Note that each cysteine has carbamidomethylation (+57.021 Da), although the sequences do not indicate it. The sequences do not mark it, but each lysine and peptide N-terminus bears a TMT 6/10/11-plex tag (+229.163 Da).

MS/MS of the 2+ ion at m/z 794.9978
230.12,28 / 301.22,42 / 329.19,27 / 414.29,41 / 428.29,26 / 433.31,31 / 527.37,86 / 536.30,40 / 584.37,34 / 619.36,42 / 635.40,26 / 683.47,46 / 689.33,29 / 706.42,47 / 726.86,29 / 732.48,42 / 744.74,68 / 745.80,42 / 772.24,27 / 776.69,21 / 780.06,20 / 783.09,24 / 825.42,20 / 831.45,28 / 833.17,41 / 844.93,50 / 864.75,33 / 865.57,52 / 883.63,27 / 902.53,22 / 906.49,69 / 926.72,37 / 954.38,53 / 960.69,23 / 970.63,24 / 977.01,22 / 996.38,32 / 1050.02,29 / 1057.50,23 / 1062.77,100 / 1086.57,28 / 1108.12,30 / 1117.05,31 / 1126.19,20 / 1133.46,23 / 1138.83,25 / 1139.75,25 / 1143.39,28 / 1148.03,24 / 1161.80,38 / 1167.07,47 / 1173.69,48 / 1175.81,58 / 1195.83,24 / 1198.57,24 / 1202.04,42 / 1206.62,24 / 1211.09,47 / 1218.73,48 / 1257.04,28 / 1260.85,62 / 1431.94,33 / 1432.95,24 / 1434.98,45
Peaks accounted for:
- a1, 301.22
- b1, 329.19
- b2, 428.29
- y2, 433.31
- b3, 527.37
- y4, 619.36
- y5, 732.48
- y7, 902.53
- b7, 970.63
- b8, 1057.50
- y8, 1062.77
- b9-H2O, 1138.83
- y9, 1161.80
- b10-H2O, 1195.83
- y10, 1260.85
Leading candidate: VVVCGLLSVGK [near certain]
PTMs: only the fixed ones; Elemental formula: C66[13C]8H131N15[15N]2O18S; Monoisotopic mass: 1587.9788 Da; Error: +1.4 ppm; Cleavages seen: 8 of 10; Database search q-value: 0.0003; Protein's organism: Homo sapiens; Neutral mass: 1587.981 Da

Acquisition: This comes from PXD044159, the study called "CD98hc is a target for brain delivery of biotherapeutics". The material is from Homo sapiens. The proteins were cleaved with trypsin. The instrument in this experiment was Orbitrap Fusion; ions were fragmented by CID. Fragments were measured at unit resolution, so match them within 0.5 m/z.